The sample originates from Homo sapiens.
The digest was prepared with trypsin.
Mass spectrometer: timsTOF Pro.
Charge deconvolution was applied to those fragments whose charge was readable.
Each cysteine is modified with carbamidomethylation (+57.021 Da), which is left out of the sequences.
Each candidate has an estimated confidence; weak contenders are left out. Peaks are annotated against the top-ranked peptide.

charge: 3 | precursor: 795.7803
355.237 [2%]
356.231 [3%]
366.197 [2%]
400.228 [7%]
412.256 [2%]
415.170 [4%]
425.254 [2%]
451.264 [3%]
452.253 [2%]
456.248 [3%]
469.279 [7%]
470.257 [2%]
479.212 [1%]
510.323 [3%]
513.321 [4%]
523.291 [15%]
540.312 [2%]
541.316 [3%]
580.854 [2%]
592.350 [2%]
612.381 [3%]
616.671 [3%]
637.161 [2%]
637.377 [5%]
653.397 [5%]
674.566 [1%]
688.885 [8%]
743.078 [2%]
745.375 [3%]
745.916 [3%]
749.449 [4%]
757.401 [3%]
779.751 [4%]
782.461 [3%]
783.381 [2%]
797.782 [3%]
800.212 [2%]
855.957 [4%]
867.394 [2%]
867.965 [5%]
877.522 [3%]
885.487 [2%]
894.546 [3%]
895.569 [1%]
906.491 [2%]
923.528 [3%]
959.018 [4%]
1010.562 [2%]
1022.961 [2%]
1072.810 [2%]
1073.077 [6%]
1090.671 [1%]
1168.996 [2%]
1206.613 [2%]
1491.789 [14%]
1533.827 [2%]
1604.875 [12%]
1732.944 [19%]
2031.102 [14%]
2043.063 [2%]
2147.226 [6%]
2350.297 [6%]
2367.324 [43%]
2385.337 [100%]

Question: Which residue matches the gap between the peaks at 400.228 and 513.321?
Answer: The step is 113.093; leucine or isoleucine (L/I) has residue mass 113.084 and matches it.

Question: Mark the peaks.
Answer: {"y4": 400.228, "y5": 513.321, "y6": 612.381, "y12^2+": 580.854, "y14^2+": 688.885, "y15": 1491.789, "y16": 1604.875, "y17": 1732.944, "y18^2+": 923.528, "y19^2+": 959.018, "y20": 2031.102, "b3": 355.237, "b4": 469.279, "b5": 540.312, "b6": 653.397, "b8": 894.546, "b4-H2O": 451.264, "b4-NH3": 452.253, "b5-NH3": 523.291, "b8-NH3": 877.522, "p": 2385.337, "int LINA": 412.256}

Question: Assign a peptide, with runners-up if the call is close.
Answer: QLINALQIN(deam)N(deam)TAVGHALVLPAGR
Chance of being right: 0.98

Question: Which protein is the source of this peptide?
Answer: Collagen alpha-3(VI) chain (COL6A3, P12111), residues 2550 to 2572.

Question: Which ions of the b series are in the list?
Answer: b3, b4, b5, b6 and b8.